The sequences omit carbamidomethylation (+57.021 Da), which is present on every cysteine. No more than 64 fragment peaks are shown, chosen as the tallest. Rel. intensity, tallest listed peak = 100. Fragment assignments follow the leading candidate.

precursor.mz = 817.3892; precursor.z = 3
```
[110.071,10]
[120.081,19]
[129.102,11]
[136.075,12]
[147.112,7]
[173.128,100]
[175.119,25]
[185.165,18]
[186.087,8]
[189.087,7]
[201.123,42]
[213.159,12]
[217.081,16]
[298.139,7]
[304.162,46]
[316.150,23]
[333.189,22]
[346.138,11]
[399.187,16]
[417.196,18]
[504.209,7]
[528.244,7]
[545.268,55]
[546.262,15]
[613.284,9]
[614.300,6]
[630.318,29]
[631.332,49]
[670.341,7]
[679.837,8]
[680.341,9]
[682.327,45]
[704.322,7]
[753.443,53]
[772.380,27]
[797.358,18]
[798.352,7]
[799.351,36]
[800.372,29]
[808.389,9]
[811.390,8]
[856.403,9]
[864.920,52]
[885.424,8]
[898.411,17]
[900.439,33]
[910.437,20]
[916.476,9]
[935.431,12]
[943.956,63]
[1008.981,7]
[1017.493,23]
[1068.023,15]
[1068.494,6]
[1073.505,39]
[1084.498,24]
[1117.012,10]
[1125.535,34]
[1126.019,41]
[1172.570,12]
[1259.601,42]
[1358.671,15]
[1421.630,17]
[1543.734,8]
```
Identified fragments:
175.119	y1 +R
333.189	y3 +GT
545.268	y5 +PD
682.327	y6 +H
797.358	y7 +D
910.437	y8 +L
1073.505	y9 +Y
1172.570	y10 +V
1259.601	y11 +S
1358.671	y12 +V
679.837	y12++
1543.734	y14 +GQ
772.380	y14++
864.920	y16++ +GQ
900.439	y17++ +A
943.956	y18++ +S
1017.493	y19++ +F
1068.023	y20++ +T
1125.535	y21++ +D
201.123	b2 +TV
316.150	b3 +D
417.196	b4 +T
528.244	y5-NH3
856.403	y16-NH3++
935.431	y18-NH3++
1008.981	y19-NH3++
1117.012	y21-NH3++
298.139	b3-H2O
546.262	b5-H2O
704.322	b7-H2O
173.128	a2
811.390	precursor-H2O+++
186.087	internal-GQ
189.087	internal-DT-CO
217.081	internal-DT
110.071	Imm-H
120.081	Imm-F
136.075	Imm-Y
680.341	y12++ iso1
Leading candidate: TVDTFSAGQGQVSVYLDHPDGTR
Probability correct: 99%
Not ruled out: none in contention
Modifications: none
Precursor mass error: -2.1 ppm
Matched intensity: 65%
Bonds covered: 17 of 22
Precursor neutral mass: 2449.146 Da

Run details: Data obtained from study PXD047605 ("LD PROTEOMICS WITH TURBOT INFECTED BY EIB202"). Organism of origin: Scophthalmus maximus. Experimental condition: material: liver lipid droplets; time: 48 hours post-injection; treatment: PBS injection (control). Protease: trypsin. The mass spectrometer used was Q Exactive HF, with HCD as the fragmentation method.